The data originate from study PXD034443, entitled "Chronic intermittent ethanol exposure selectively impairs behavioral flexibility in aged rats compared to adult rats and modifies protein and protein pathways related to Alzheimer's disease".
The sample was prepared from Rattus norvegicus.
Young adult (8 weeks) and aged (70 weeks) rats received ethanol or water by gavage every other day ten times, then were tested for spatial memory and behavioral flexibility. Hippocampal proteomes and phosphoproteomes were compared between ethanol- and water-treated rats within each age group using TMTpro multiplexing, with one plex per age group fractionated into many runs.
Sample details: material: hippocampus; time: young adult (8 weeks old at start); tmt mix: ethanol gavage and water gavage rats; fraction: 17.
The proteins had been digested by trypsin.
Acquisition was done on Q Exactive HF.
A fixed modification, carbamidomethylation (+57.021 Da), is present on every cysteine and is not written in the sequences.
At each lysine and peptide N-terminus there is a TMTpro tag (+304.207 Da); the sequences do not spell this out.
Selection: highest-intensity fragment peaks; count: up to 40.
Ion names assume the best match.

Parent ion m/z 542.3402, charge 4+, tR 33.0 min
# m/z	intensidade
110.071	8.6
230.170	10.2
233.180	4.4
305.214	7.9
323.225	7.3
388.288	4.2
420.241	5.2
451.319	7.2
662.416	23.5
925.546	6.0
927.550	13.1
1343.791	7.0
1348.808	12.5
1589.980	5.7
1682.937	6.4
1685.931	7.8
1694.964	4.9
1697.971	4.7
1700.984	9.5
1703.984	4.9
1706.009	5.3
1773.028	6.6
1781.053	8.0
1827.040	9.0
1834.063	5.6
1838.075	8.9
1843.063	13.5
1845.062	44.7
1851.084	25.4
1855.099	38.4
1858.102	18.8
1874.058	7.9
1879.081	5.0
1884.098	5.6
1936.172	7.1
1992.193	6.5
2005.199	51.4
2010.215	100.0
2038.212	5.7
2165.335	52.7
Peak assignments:
- y1+ +K, 451.319
- y3+ +PN, 662.416
- b1+ +D, 420.241
- tag ion, 305.214
Possible identities: {"DKYGKPNK": 0.90}
Modified residues: only the fixed ones
Chemical formula: C74[13C]28H168N16[15N]8O25
Error: +0.1 ppm
Intensity explained: 7%
Precursor neutral mass: 2165.332 Da